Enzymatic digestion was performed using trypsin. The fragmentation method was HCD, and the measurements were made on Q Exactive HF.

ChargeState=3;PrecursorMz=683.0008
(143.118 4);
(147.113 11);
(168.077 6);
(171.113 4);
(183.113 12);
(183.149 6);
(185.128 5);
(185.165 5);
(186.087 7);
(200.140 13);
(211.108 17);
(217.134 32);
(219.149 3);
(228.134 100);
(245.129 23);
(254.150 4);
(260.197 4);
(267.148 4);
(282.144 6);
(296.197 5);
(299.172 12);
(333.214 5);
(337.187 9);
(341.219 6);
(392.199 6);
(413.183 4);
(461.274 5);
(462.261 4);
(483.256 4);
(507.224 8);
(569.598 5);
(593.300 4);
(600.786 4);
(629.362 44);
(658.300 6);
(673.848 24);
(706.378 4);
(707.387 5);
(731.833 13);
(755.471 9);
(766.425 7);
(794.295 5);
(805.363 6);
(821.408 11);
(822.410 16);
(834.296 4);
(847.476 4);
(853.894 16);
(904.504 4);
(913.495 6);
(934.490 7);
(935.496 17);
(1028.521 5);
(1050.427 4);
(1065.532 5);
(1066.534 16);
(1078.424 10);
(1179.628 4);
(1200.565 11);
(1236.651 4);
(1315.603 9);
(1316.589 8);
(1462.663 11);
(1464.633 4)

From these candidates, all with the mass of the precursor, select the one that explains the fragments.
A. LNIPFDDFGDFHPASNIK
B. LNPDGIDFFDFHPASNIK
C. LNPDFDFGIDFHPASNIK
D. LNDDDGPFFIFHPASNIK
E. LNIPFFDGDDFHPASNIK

E
The b and y ion matches total 13 for A, 8 for B, 8 for C, 7 for D and 17 for E.

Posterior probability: 99%
Assigned peaks: 147.113: y1+ | 200.140: a2+ | 211.108: b2-NH3+ | 217.134: PF-CO internal | 228.134: b2+ | 245.129: PF internal | 260.197: y2+ | 341.219: b3+ | 392.199: PFF internal | 461.274: y4+ | 483.256: PASNI internal | 507.224: PFFD internal | 569.598: y15+++ | 600.786: y11++ | 629.362: y6+ | 658.300: y12++ | 731.833: y13++ | 766.425: y7+ | 805.363: y14++ | 853.894: y15++ | 913.495: y8+ | 1028.521: y9+ | 1200.565: y11+ | 1315.603: y12+ | 1462.663: y13+
Apparently also in the isolation window: QGIMLDLMESVK/2 at m/z 682.35, with 186.087: b2+ | 299.172: b3+ | 333.214: y3+ | 593.300: y5+ | 706.378: y6+ | 821.408: y7+ | 934.490: y8+ | 1065.532: y9+